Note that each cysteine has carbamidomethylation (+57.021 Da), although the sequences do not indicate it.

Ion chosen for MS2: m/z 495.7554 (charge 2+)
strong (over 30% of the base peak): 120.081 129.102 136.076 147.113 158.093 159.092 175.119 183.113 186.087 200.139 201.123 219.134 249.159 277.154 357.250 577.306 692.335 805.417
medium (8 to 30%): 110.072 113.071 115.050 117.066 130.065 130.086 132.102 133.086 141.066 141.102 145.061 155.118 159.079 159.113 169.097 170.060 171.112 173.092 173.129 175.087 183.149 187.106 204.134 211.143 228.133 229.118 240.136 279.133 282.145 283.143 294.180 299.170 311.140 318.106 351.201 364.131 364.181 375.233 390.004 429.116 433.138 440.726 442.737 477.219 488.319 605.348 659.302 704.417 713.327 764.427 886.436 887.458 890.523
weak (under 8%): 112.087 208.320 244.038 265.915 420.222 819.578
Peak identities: 175.12: y1 +R, 375.23: y3 +LS, 577.31: y4 +W(ox), 692.34: y5 +D, 805.42: y6 +I, 186.09: b2 +NA, 299.17: b3 +I, 282.15: b3-NH3, 158.09: a2, 112.09: imm R-NH3, 159.09: imm W
Assignment: NAIDW(ox)LSR - probable, 90%
Modifications: oxidation on W5 | Molecular formula: C43H67N13O14 | Error: +3.2 ppm | Share of listed intensity explained: 22% | Bond coverage: 5 of 7 | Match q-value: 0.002 | Measured neutral mass: 989.496 Da

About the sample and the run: The enzyme used for digestion was trypsin. For these measurements the instrument was Q Exactive and fragmentation was done by HCD.